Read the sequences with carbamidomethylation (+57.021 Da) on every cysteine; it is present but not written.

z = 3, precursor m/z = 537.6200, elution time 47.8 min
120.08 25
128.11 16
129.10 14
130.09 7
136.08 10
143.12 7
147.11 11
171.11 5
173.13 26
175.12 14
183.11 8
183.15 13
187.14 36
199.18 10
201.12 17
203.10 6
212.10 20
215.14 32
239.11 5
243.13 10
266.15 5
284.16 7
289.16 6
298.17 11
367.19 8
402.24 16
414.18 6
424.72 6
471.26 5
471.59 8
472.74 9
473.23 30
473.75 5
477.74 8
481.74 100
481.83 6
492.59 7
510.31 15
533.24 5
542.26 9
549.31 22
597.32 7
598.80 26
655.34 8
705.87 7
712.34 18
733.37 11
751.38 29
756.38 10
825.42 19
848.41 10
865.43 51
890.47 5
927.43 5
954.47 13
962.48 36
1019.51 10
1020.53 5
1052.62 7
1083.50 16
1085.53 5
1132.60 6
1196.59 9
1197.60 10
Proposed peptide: VTTILEEIDFM[+15.9949]KR (99%)
Modifications: oxidation on M11
Theoretical neutral mass: 1609.8385 Da
Precursor error: -0.2 ppm
Explained intensity: 31%
Backbone bonds with an ion: 10 of 12
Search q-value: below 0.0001
Source protein: Intermediate filament protein ifa-3 (ifa-3, Q21065)
Measured neutral mass: 1609.838 Da
Assigned peaks:
Imm-F 120.08
a2 173.13
y1 175.12
b2-H2O 183.11
b2 201.12
b3-H2O 284.16
y7^2 477.74
y8^2 542.26
y4 597.32
y9^2 598.80
y10^2 655.34
y11^2 705.87
y5 712.34
y12^2 756.38
y6 825.42
y7-CH4SO 890.47
y7 954.47
y8-CH4SO 1019.51
y8 1083.50
y9-CH4SO 1132.60
y9 1196.59
y9 isotope 1197.60

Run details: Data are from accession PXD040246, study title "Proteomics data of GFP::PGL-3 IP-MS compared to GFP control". The sample derives from Caenorhabditis elegans. Sample details: material: embryos; treatment: heat stress (26 °C); extract: GFP-Trap immunoprecipitation. Cleaved with trypsin. Instrument: Orbitrap Exploris 480, HCD.